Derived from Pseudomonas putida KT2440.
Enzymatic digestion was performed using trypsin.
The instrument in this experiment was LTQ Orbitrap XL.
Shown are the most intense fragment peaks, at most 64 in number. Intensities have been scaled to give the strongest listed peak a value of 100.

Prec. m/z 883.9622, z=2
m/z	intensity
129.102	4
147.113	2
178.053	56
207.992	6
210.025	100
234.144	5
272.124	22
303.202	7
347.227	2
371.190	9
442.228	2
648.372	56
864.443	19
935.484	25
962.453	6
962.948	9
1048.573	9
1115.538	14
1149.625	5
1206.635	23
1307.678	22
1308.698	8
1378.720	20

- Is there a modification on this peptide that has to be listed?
  No, nothing to report.

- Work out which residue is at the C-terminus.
  Lysine (K).

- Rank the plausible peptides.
  * TSTVATGTLASEPGFLSK	99%

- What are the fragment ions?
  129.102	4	y1-H2O
147.113	2	y1
178.053	56	unknown
207.992	6	unknown
210.025	100	unknown
234.144	5	y2
272.124	22	b3-H2O
303.202	7	unknown
347.227	2	y3
371.190	9	b4-H2O
442.228	2	b5-H2O
648.372	56	y6
864.443	19	y8
935.484	25	y9
962.453	6	unknown
962.948	9	unknown
1048.573	9	y10
1115.538	14	unknown
1149.625	5	y11
1206.635	23	y12
1307.678	22	y13
1308.698	8	unknown
1378.720	20	y14